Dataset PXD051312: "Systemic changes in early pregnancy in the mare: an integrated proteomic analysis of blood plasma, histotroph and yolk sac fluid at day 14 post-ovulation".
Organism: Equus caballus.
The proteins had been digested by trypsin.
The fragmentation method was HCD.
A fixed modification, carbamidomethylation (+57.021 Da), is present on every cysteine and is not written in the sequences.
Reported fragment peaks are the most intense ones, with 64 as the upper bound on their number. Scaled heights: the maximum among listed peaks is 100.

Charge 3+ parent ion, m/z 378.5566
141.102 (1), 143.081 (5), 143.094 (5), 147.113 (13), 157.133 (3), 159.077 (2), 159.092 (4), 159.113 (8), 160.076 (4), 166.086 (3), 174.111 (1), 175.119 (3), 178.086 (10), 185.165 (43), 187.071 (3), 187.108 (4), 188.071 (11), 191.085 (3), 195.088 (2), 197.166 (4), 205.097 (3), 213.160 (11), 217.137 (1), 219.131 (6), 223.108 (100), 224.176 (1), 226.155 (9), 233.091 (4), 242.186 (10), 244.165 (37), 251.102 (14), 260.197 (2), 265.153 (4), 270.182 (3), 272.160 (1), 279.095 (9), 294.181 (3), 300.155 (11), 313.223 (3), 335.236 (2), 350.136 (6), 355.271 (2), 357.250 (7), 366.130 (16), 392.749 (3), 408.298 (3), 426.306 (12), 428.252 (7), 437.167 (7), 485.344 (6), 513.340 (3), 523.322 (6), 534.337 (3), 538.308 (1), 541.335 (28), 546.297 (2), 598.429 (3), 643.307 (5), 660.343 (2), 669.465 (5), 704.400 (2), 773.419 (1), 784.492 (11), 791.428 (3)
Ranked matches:
1. VSYDAIKIPK (99%)
Formula: C53H88N12O15
Precursor mass error: -1.1 ppm
Source protein: Arylsulfatase K (ARSK, F6PQA7)
Protein's organism: Equus caballus
Explained peaks:
- 244.165: y2
- 147.113: y1
- 784.492: y7
- 226.155: y2-18
- 159.113: a2
- 357.250: y3
- 485.344: y4
- 669.465: y6
- 187.108: b2
- 598.429: y5
- 392.749: y7^2+
- 335.236: y6^2+